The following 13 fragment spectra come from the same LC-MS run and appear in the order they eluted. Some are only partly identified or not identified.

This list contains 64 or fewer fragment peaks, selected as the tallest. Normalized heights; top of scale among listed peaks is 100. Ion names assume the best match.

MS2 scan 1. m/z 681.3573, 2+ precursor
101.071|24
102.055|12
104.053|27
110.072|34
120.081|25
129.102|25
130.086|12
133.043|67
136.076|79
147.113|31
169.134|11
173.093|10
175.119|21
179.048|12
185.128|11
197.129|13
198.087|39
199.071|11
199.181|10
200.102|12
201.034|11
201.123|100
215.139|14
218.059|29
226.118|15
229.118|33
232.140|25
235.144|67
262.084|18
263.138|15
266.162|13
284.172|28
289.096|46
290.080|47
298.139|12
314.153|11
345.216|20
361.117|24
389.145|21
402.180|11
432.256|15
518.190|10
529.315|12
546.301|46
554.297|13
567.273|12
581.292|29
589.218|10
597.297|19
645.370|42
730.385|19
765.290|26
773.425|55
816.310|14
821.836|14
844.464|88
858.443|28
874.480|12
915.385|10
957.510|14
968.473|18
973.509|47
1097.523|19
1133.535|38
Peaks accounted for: 175.119 = y1 +R, 232.140 = y2 +G, 432.256 = y4 +SL, 730.385 = y7 +SNP, 858.443 = y8 +Q, 957.510 = y9 +V, 201.123 = b2 +LS, 314.153 = b3-H2O, 101.071 = imm(Q), 104.053 = imm(M)
Best hit: LSMAVQSNPSLGR selected as M+2 (confidence 99%)
Modified residues: none
Formula: C56H98N18O19S
Bond coverage: 7 of 12
Precursor neutral mass: 1360.700 Da (M+2 peak)

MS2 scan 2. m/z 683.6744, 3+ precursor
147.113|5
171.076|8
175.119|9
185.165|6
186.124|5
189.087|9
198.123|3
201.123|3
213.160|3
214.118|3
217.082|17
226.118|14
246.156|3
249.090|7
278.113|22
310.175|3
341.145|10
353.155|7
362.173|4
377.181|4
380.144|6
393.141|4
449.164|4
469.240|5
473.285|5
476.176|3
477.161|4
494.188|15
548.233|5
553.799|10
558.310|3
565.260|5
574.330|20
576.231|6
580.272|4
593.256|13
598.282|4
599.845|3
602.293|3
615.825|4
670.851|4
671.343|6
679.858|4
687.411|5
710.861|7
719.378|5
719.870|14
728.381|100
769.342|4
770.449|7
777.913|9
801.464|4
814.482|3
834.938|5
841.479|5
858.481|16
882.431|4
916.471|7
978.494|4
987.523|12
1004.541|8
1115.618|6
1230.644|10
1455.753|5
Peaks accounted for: 175.119 = y1 +R, 246.156 = y2 +A, 473.285 = y4 +NL, 574.330 = y5 +T, 687.411 = y6 +I, 801.464 = y7 +N, 858.481 = y8 +G, 987.523 = y9 +E, 1115.618 = y10 +K, 558.310 = y10++, 1230.644 = y11 +D, 615.825 = y11++, 679.858 = y12++ +Q, 1455.753 = y13 +P, 728.381 = y13++, 777.913 = y14++ +V, 834.938 = y15++ +N, 916.471 = y16++ +Y, 217.082 = b2 +TD, 380.144 = b3 +Y, 494.188 = b4 +N, 593.256 = b5 +V, 670.851 = y12-H2O++, 671.343 = y12-NH3++, 719.378 = y13-H2O++, 719.870 = y13-NH3++, 476.176 = b4-H2O, 477.161 = b4-NH3, 576.231 = b5-NH3, 189.087 = a2, 565.260 = a5, 186.124 = int NV-CO, 198.123 = int PQ-CO, 214.118 = int NV, 226.118 = int PQ, 278.113 = int YN, 341.145 = int PQD, 377.181 = int YNV, 393.141 = int DYN, 469.240 = int PQDK, 598.282 = int PQDKE
Best hit: TDYNVPQDKEGNITNLAR selected as M+1 (confidence 99%)
Modified residues: none
Formula: C86H138N26O32
Bond coverage: 15 of 17
Precursor neutral mass: 2048.001 Da (M+1 peak)

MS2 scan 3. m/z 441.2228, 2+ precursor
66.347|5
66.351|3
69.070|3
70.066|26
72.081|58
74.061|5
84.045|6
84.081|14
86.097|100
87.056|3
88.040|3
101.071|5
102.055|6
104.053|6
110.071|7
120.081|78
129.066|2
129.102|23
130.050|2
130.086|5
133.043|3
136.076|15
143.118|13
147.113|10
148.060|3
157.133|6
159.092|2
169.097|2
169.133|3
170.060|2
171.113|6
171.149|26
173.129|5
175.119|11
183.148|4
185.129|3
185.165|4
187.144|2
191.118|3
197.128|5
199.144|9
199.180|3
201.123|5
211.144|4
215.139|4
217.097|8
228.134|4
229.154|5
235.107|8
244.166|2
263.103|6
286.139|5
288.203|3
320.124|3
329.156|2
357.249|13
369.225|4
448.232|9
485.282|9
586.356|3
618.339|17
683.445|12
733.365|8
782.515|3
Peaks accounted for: 175.119 = y1 +R, 288.203 = y2 +I, 448.232 = y3 +C(+57.02), 618.339 = y5 +GI, 733.365 = y6 +D, 263.103 = b2 +FD, 320.124 = b3 +G, 235.107 = a2, 286.139 = int DGI, 86.097 = imm(L/I), 88.040 = imm(D), 120.081 = imm(F), 133.043 = imm(C(cam))
Best hit: FDGIC(+57.02)IR selected as M+1 (confidence 80%) / something else (confidence 20%)
Precursor neutral mass: 880.431 Da (M+1 peak)

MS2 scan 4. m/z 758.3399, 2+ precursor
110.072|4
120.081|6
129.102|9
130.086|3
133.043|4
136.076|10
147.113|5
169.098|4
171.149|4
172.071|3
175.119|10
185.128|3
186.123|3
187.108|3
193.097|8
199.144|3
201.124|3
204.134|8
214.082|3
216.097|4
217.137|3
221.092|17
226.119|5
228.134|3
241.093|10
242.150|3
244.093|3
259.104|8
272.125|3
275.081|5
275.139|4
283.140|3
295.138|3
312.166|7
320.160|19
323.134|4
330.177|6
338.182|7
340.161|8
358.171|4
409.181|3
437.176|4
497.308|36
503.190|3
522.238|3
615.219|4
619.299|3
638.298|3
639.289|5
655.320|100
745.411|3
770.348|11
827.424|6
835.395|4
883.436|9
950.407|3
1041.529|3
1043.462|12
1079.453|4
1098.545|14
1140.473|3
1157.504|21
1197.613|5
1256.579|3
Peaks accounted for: 175.119 = y1 +R, 338.182 = y2 +Y, 655.320 = y5 +PGY, 770.348 = y6 +D, 883.436 = y7 +L, 1043.462 = y8 +C(+57.02), 522.238 = y8++, 1157.504 = y9 +N, 1256.579 = y10 +V, 172.071 = b3 +GGG, 259.104 = b4 +S, 358.171 = b5 +V, 638.298 = y5-NH3, 1140.473 = y9-NH3, 241.093 = b4-H2O, 340.161 = b5-H2O, 615.219 = b7-NH3, 330.177 = a5, 169.098 = int SV-H2O, 187.108 = int SV, 193.097 = int GY-CO, 221.092 = int GY, 275.081 = int NC(+57.02), 503.190 = int NC(+57.02)LD, 133.043 = imm(C(cam)), 136.076 = imm(Y)
Best hit: GGGSVNC(+57.02)LDPGYYR selected as M+1 (confidence 99%)
Modified residues: carbamidomethylation on C7
Formula: C64H95N19O22S
Bond coverage: 9 of 13
Precursor neutral mass: 1514.665 Da (M+1 peak)

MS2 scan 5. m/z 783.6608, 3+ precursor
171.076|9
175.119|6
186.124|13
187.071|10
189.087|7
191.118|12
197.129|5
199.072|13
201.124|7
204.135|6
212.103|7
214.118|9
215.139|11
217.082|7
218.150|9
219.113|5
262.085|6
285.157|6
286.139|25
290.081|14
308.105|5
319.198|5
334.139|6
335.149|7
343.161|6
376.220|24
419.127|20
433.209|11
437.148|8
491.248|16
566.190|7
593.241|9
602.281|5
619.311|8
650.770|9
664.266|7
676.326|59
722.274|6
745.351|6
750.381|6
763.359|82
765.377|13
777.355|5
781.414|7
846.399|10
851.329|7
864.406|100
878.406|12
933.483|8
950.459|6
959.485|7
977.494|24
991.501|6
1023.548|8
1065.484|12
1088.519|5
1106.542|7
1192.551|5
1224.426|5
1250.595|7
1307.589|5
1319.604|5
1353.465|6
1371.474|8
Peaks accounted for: 218.150 = y2 +AK, 319.198 = y3 +T, 376.220 = y4 +G, 491.248 = y5 +D, 619.311 = y6 +Q, 676.326 = y7 +G, 763.359 = y8 +S, 864.406 = y9 +T, 977.494 = y10 +L, 1106.542 = y11 +E, 1250.595 = y13 +GS, 286.139 = b3 +GVE, 433.209 = b4 +F, 593.241 = b5 +C(+57.02), 722.274 = b6 +E, 851.329 = b7 +E, 1371.474 = b12, 201.124 = y2-NH3, 602.281 = y6-NH3, 745.351 = y8-H2O, 846.399 = y9-H2O, 959.485 = y10-H2O, 1088.519 = y11-H2O, 1319.604 = y14-H2O, 1224.426 = b11-H2O, 1353.465 = b12-H2O, 171.076 = int TS-H2O, 189.087 = int TS, 197.129 = int LT-H2O, 199.072 = int SE-H2O, 215.139 = int LT, 217.082 = int SE, 262.085 = int C(+57.02)E-CO, 290.081 = int C(+57.02)E, 308.105 = int FC(+57.02), 419.127 = int C(+57.02)EE, 437.148 = int EFC(+57.02), 566.190 = int EFC(+57.02)E
Best hit: GVEFC(+57.02)EEC(+57.02)SGSELTSGQDGTAK selected as M+1 (confidence 99%)
Modified residues: carbamidomethylation on C5 and carbamidomethylation on C8
Formula: C93H146N26O41S2
Bond coverage: 16 of 21
Precursor neutral mass: 2347.961 Da (M+1 peak)

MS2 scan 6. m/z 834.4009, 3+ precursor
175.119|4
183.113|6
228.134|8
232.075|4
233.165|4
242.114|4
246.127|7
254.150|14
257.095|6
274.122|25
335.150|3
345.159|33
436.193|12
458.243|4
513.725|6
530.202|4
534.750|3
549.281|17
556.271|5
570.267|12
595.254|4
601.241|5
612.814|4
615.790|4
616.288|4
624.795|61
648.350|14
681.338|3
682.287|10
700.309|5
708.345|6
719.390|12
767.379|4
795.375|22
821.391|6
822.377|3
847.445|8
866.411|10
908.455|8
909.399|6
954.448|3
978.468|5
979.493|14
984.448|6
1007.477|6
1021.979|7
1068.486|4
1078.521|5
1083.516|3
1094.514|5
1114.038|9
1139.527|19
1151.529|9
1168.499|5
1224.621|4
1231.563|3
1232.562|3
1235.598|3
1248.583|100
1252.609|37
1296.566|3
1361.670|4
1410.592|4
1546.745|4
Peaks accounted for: 175.119 = y1 +R, 335.150 = y2 +C(+57.02), 436.193 = y3 +T, 549.281 = y4 +I, 648.350 = y5 +V, 719.390 = y6 +A, 847.445 = y7 +Q, 1007.477 = y8 +C(+57.02), 1094.514 = y9 +S, 1151.529 = y10 +G, 1248.583 = y11 +P, 624.795 = y11++, 1361.670 = y12 +I, 681.338 = y12++, 1546.745 = y14 +NA, 978.468 = y19++, 1021.979 = y20++ +S, 1078.521 = y21++ +L, 1114.038 = y22++ +A, 274.122 = b2 +LC(+57.02), 345.159 = b3 +A, 458.243 = b4 +L, 954.448 = b10, 1068.486 = b11 +N, 534.750 = b11++, 1139.527 = b12 +A, 570.267 = b12++, 1252.609 = b13 +I, 1083.516 = b22++, 1231.563 = y11-NH3, 615.790 = y11-H2O++, 616.288 = y11-NH3++, 708.345 = y13-NH3++, 246.127 = a2, 1224.621 = a13, 232.075 = int C(+57.02)A, 242.114 = int PGS, 530.202 = int PGSC(+57.02)Q, 601.241 = int PGSC(+57.02)QA, 1232.562 = y11-NH3 isotope
Best hit: LC(+57.02)ALSGGSAHNAIPGSC(+57.02)QAVITC(+57.02)R selected as M+1 (confidence 99%)
Modified residues: carbamidomethylation on C2, carbamidomethylation on C17 and carbamidomethylation on C23
Formula: C101H170N34O34S3
Bond coverage: 18 of 23
Precursor neutral mass: 2500.181 Da (M+1 peak)

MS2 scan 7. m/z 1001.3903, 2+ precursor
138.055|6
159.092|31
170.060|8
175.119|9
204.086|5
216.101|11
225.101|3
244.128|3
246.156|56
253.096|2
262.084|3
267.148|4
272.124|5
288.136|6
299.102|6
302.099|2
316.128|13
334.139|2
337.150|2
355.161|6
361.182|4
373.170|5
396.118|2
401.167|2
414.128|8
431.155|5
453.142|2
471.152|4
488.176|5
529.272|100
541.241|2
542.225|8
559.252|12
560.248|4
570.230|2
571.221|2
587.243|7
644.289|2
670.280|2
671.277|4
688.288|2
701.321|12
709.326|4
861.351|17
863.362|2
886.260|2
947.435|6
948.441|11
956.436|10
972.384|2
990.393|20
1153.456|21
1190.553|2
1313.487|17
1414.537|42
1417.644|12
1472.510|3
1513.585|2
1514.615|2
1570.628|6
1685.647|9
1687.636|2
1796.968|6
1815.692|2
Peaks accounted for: 175.119 = y1 +R, 246.156 = y2 +A, 361.182 = y3 +D, 529.272 = y5 +PA, 701.321 = y7 +GD, 861.351 = y8 +C(+57.02), 990.393 = y9 +E, 1153.456 = y10 +Y, 1313.487 = y11 +C(+57.02), 1414.537 = y12 +T, 1513.585 = y13 +V, 1570.628 = y14 +G, 1685.647 = y15 +D, 316.128 = b2 +WE, 431.155 = b3 +D, 488.176 = b4 +G, 587.243 = b5 +V, 688.288 = b6 +T, 1472.510 = b12, 972.384 = y9-H2O, 670.280 = b6-H2O, 288.136 = a2, 559.252 = a5, 262.084 = int TC(+57.02), 272.124 = int DGV, 302.099 = int EDG, 355.161 = int PADA, 373.170 = int DGVT, 401.167 = int EDGV, 453.142 = int C(+57.02)YE, 159.092 = imm(W), 671.277 = b6-H2O isotope
Best hit: WEDGVTC(+57.02)YEC(+57.02)GDPADAR selected as M+1 (confidence 99%)
Modified residues: carbamidomethylation on C7 and carbamidomethylation on C10
Formula: C82H117N23O32S2
Bond coverage: 13 of 16
Precursor neutral mass: 2000.766 Da (M+1 peak)

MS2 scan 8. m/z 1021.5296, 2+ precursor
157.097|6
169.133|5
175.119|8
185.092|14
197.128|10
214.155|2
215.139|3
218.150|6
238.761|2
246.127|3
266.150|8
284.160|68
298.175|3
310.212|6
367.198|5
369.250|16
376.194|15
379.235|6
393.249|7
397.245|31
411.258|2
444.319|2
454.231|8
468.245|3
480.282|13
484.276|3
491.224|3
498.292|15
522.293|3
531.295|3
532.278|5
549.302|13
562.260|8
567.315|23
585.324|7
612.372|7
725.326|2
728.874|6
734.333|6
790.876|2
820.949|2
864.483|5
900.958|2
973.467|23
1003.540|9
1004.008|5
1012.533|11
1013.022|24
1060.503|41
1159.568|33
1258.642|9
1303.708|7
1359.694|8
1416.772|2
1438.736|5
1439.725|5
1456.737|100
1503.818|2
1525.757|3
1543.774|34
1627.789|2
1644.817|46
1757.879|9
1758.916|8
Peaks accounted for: 175.119 = y1 +R, 376.194 = y3 +NS, 491.224 = y4 +D, 562.260 = y5 +A, 973.467 = y9, 1060.503 = y10 +S, 1159.568 = y11 +V, 1258.642 = y12 +V, 1359.694 = y13 +T, 1456.737 = y14 +P, 728.874 = y14++, 1543.774 = y15 +S, 1644.817 = y16 +T, 185.092 = b2 +SP, 284.160 = b3 +V, 397.245 = b4 +I, 498.292 = b5 +T, 585.324 = b6 +S, 1438.736 = y14-H2O, 1439.725 = y14-NH3, 1525.757 = y15-H2O, 1627.789 = y16-NH3, 266.150 = b3-H2O, 379.235 = b4-H2O, 480.282 = b5-H2O, 567.315 = b6-H2O, 864.483 = b9-H2O, 157.097 = a2, 369.250 = a4, 169.133 = int PV-CO, 197.128 = int PV, 215.139 = int IT, 298.175 = int PTV, 310.212 = int PVI, 411.258 = int PVIT, 484.276 = int PTVVS
Best hit: SPVITSPTVVSPNSIADNSR selected as M+1 (confidence 99%)
Modified residues: none
Formula: C86H145N25O32
Bond coverage: 14 of 19
Precursor neutral mass: 2041.045 Da (M+1 peak)

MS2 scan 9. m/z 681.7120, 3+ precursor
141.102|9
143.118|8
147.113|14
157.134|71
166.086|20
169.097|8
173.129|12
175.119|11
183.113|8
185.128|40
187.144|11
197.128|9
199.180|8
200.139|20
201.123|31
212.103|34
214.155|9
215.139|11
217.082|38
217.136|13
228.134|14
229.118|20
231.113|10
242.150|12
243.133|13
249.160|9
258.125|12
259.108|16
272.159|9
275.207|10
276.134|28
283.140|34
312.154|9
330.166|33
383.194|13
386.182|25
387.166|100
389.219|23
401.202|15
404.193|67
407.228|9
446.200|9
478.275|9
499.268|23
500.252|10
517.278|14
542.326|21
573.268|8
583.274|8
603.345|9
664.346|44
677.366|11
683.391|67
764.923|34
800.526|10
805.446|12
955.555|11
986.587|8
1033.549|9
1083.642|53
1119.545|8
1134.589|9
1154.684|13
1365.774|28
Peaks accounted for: 147.113 = y1 +K, 275.207 = y2 +K, 800.526 = y7, 986.587 = y9 +AD, 1083.642 = y10 +P, 542.326 = y10++, 1154.684 = y11 +A, 1365.774 = y13 +PN, 683.391 = y13++, 764.923 = y14++ +Y, 185.128 = b2 +AL, 272.159 = b3 +S, 401.202 = b4 +E, 383.194 = b4-H2O, 157.134 = a2, 283.140 = int PNA, 312.154 = int LSE-H2O, 330.166 = int LSE, 446.200 = int YPNA, 583.274 = int PADALD
Best hit: ALSEIYPNAPADALDLLKK selected as M+1 (confidence 99%)
Modified residues: none
Formula: C93H152N22O29
Bond coverage: 11 of 18
Precursor neutral mass: 2042.114 Da (M+1 peak)

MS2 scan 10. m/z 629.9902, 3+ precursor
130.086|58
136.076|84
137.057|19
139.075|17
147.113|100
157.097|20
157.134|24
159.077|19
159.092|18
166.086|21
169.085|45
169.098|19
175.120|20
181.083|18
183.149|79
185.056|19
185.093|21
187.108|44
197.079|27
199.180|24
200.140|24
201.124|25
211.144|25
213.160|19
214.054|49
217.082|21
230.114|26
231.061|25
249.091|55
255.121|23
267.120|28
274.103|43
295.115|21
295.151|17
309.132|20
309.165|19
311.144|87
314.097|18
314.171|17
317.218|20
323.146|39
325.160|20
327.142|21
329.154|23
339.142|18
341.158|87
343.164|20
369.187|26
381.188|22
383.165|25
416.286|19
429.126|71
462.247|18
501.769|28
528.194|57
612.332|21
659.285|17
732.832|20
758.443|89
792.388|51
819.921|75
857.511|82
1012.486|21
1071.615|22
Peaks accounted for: 147.113 = y1 +K, 317.218 = y3 +AV, 416.286 = y4 +V, 758.443 = y7 +DNI, 857.511 = y8 +V, 1071.615 = y10 +DV, 231.061 = b2 +DD, 659.285 = b6, 130.086 = y1-NH3, 429.126 = b4-H2O, 528.194 = b5-H2O, 274.103 = int SAD, 314.171 = int DVV
Best hit: DDESVISADVVDNIVAVK (confidence 85%) / something else (confidence 15%)
Modified residues: none
Formula: C80H134N20O32
Bond coverage: 8 of 17
Precursor neutral mass: 1886.949 Da

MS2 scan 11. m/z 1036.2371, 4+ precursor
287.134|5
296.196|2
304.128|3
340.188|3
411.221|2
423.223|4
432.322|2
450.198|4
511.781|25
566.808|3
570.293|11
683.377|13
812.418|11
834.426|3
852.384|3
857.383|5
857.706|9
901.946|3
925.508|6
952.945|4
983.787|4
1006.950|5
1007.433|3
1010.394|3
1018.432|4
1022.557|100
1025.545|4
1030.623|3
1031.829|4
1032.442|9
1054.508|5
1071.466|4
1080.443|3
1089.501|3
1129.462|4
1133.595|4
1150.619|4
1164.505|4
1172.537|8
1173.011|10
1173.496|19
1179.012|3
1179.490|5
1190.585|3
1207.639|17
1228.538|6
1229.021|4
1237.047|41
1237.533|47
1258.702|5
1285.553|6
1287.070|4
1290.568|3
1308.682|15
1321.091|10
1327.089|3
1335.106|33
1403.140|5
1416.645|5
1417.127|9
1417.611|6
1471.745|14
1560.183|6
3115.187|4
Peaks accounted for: 423.223 = y3 +FEK, 570.293 = y4 +F, 683.377 = y5 +L, 812.418 = y6 +E, 925.508 = y7 +L, 1022.557 = y8 +P, 511.781 = y8++, 1150.619 = y9 +Q, 1207.639 = y10 +G, 1308.682 = y11 +T, 1471.745 = y12 +Y, 834.426 = y14++ +PV, 1054.508 = b9, 1006.950 = b17++, 1071.466 = b18++ +E, 1237.047 = b21++ +SDE, 1285.553 = b22++ +P, 857.383 = b22+++, 1335.106 = b23++ +V, 1416.645 = b24++ +Y, 1133.595 = y9-NH3, 566.808 = y9-H2O++, 296.196 = b3-H2O, 411.221 = b4-NH3, 1228.538 = b21-NH3++, 287.134 = int TGQ, 340.188 = int PLE, 450.198 = int YTGQ
Best hit: ITVNEC(+57.02)LSHPYFEGIHDESDEPVYTGQPLELFFEK selected as M+2 (confidence 90%)
Modified residues: carbamidomethylation on C6
Formula: C188H271N43O61S
Bond coverage: 15 of 34
Precursor neutral mass: 4140.919 Da (M+2 peak)

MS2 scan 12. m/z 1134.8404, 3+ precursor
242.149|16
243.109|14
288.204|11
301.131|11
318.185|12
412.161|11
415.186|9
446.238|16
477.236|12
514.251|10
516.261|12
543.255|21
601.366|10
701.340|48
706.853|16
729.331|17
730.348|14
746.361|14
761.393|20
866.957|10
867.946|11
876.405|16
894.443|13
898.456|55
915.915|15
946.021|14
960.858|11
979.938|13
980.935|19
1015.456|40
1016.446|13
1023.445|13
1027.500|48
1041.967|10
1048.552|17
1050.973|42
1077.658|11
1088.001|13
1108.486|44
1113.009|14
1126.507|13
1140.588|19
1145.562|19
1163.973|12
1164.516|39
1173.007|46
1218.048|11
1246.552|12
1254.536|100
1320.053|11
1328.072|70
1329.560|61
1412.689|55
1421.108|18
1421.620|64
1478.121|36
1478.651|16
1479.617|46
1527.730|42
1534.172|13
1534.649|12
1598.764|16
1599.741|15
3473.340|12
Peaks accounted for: 288.204 = y2 +LR, 601.366 = y5 +EAL, 761.393 = y6 +C(+57.02), 898.456 = y7 +H, 1027.500 = y8 +E, 514.251 = y8++, 1140.588 = y9 +I, 1412.689 = y12 +SGQ, 706.853 = y12++, 1527.730 = y13 +D, 1598.764 = y14 +A, 979.938 = y17++ +EC(+57.02)A, 1015.456 = y18++ +A, 1050.973 = y19++ +A, 1108.486 = y20++ +D, 1173.007 = y21++ +E, 1254.536 = y22++ +Y, 1328.072 = y23++ +F, 1421.108 = y24++ +W, 1478.121 = y25++ +N, 318.185 = b3 +FGL, 446.238 = b4 +Q, 746.361 = b6 +NW, 1041.967 = y19-H2O++, 543.255 = b5-NH3, 729.331 = b6-NH3, 876.405 = b7-NH3, 242.149 = int LQ, 243.109 = int QN, 301.131 = int NW, 1421.620 = y24++ isotope
Best hit: FGLQNWFYEDAAEC(+57.02)AADSGQIEHC(+57.02)EALLR selected as M+2 (confidence 99%)
Modified residues: carbamidomethylation on C14 and carbamidomethylation on C24
Formula: C148H214N40O49S2
Bond coverage: 19 of 28
Precursor neutral mass: 3401.499 Da (M+2 peak)

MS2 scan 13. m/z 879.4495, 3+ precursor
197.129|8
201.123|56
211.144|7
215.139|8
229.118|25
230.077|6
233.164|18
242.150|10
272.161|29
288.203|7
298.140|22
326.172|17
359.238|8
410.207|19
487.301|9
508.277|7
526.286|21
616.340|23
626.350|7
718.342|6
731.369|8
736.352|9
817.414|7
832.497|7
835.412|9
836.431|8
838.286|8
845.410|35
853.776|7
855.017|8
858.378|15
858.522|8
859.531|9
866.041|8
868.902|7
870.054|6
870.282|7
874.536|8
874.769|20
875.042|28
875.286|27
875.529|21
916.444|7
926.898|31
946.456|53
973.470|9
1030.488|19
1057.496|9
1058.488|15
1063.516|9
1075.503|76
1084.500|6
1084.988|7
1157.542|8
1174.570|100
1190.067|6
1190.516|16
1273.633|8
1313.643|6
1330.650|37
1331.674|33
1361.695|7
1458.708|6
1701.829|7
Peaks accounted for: 288.203 = y2 +IR, 359.238 = y3 +A, 487.301 = y4 +Q, 616.340 = y5 +E, 731.369 = y6 +D, 845.410 = y7 +N, 946.456 = y8 +T, 1075.503 = y9 +E, 1174.570 = y10 +V, 1273.633 = y11 +V, 1330.650 = y12 +G, 1458.708 = y13 +Q, 201.123 = b2 +SL, 272.161 = b3 +A, 736.352 = b7, 835.412 = b8 +V, 1063.516 = b10 +VE, 1361.695 = b13 +LQG, 1057.496 = y9-H2O, 1058.488 = y9-NH3, 1157.542 = y10-NH3, 1313.643 = y12-NH3, 718.342 = b7-H2O, 817.414 = b8-H2O, 229.118 = int VE, 230.077 = int ND, 242.150 = int LQ
Best hit: SLAYDSVVVELQGVVETNDEQAIR selected as M+2 (confidence 99%)
Modified residues: none
Formula: C113H184N30O42
Bond coverage: 17 of 23
Precursor neutral mass: 2635.327 Da (M+2 peak)

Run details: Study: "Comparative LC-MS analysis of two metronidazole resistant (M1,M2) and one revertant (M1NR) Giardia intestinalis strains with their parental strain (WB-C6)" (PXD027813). The sample is from Giardia lamblia ATCC 50803. The sample: material: trophozoite cells; medium: TYI-S-33; strain: WB-C6; genotype: parental, metronidazole sensitive. Digestion enzyme: trypsin. Fragmentation by HCD; spectra measured on Q Exactive Plus.